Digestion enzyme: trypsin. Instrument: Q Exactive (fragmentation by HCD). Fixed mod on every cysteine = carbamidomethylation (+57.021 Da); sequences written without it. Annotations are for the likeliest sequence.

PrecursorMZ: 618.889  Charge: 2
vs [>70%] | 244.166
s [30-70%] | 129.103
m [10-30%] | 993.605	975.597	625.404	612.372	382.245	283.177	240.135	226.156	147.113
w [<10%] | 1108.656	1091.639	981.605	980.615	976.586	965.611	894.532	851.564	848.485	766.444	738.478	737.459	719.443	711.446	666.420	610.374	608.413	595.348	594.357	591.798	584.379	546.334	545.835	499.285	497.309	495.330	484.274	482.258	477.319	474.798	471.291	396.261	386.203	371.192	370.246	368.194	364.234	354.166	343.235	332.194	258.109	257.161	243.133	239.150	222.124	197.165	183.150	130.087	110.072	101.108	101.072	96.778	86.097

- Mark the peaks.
  imm(L/I) = 86.10 | imm(Q) = 101.07 | a1 = 101.11 | y1-H2O = 129.10 | y1-NH3 = 130.09 | y1 = 147.11 | y2-H2O = 226.16 | b2-H2O = 239.15 | b2-NH3 = 240.14 | internal EL = 243.13 | y2 = 244.17 | b2 = 257.16 | internal QE = 258.11 | internal PGK = 283.18 | y3 = 343.24 | b3-H2O = 368.19 | internal QEL = 371.19 | internal PGKV = 382.25 | b3 = 386.20 | internal LPGK = 396.26 | a4 = 471.29 | b4-NH3 = 482.26 | internal QELL = 484.27 | b9²⁺ = 497.31 | b4 = 499.29 | b10²⁺ = 545.84 | y10-NH3²⁺ = 546.33 | a5 = 584.38 | b5-H2O = 594.36 | b5-NH3 = 595.35 | parent-NH3²⁺ = 610.37 | b5 = 612.37 | y6 = 625.40 | y7 = 738.48 | b7 = 766.44 | y8 = 851.56 | b8 = 894.53 | a9 = 965.61 | b9-H2O = 975.60 | b9-NH3 = 976.59 | y9 = 980.62 | b9 = 993.61 | y10-NH3 = 1091.64 | y10 = 1108.66

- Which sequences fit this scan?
  1. KQELLPGKVPK - 99%

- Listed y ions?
  y1, y2, y3, y6, y7, y8, y9 and y10.

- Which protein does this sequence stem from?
  Titin (A0A8V0ZUU8, Gallus gallus), residues 11744 to 11754 (other genes whose proteins hold it: 3).

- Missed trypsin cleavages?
  It contains 2, located after K1 and K8.